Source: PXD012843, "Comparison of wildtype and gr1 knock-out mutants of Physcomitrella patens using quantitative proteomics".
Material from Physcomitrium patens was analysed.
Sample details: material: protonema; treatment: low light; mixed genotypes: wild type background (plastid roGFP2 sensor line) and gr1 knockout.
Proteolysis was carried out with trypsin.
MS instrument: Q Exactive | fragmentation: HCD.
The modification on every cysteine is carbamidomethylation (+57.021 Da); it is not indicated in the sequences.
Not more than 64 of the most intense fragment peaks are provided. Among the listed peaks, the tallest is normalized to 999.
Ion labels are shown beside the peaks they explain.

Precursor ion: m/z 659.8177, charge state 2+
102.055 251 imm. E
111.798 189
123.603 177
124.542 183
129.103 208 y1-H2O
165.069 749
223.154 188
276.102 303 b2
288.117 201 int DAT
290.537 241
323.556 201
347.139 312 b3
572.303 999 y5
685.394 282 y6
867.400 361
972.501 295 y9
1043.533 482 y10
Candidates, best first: {"M(ox)QADATLPEAQK": "90%"}
Theoretical neutral mass: 1317.6235 Da; Error: -2.0 ppm; Explained intensity: 59%; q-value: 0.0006; Residues the ladder does not order: M1-Q2, D4-T6, P8-K12